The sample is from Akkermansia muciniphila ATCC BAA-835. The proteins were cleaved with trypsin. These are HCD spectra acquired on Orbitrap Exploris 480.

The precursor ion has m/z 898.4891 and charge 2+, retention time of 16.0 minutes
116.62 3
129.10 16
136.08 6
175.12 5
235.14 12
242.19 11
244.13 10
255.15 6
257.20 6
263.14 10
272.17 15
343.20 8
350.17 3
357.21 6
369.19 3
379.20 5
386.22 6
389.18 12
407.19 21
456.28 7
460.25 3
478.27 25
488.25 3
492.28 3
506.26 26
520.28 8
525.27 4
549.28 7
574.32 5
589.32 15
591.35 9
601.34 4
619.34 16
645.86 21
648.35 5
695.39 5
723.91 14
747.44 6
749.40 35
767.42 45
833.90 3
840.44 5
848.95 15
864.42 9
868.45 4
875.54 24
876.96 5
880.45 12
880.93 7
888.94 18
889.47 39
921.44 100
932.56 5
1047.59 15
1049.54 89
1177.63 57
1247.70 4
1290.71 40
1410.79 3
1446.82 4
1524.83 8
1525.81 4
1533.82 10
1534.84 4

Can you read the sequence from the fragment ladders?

Precursor at m/z 898.4891 and 2+, hence neutral mass 1794.964 Da.

Here is the y series, read from the C-terminus and starting from water plus a proton (19.018):
y1 175.12: +156.10 = R
y2 272.17: +97.05 = P
y3 386.22: +114.05 = N
y4 549.28: +163.06 = Y
y5 648.35: +99.07 = V
y6 749.40: +101.05 = T
y7 864.42: +115.02 = D
y8 921.44: +57.02 = G
y9 1049.54: +128.10 = K
y10 1177.63: +128.09 = K
y11 1290.71: +113.08 = L/I
y? 1533.82: +243.11 = possibly D + K, or G + W (order not shown)
From the end of the y ladder to the whole peptide (MH+): 262.15 = possibly V + Y (order not shown)

b ladder, read from the N-terminal end, beginning with a proton (1.007):
b2 263.14: +262.13 = possibly V + Y (order not shown)
b3 350.17: +87.03 = S
b4 407.19: +57.02 = G
b5 506.26: +99.07 = V
b6 619.34: +113.08 = L/I
b7 747.44: +128.10 = K
b8 875.54: +128.10 = K
b9 932.56: +57.02 = G
b10 1047.59: +115.03 = D
b12 1247.70: +200.11 = possibly L/I + S, or T + V (order not shown)

So far the sequence reads <gap 262.13>SGVLKKGDTVYNPR, with masses in place of the unread parts. Each L may be isoleucine.

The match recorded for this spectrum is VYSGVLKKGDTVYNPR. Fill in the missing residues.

VY accounts for the 262.13 gap (calc. 262.132).
Total: 1794.963 Da calculated, 1794.964 Da from the precursor.

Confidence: 99%
Fragment ions:
175.12: y1
272.17: y2
386.22: y3
549.28: y4
648.35: y5
749.40: y6
864.42: y7
921.44: y8
1049.54: y9
525.27: y9++
1177.63: y10
589.32: y10++
1290.71: y11
645.86: y11++
695.39: y12++
1446.82: y13
723.91: y13++
1533.82: y14
767.42: y14++
848.95: y15++
263.14: b2
350.17: b3
407.19: b4
506.26: b5
619.34: b6
747.44: b7
875.54: b8
932.56: b9
1047.59: b10
1247.70: b12
1410.79: b13
1524.83: b14
255.15: y2-NH3
369.19: y3-NH3
840.44: y15-NH3++
389.18: b4-H2O
488.25: b5-H2O
601.34: b6-H2O
235.14: a2
379.20: a4
478.27: a5
591.35: a6
889.47: parent-H2O++
242.19: internal-LK
244.13: internal-SGV
257.20: internal-KK
357.21: internal-SGVL
136.08: Y immonium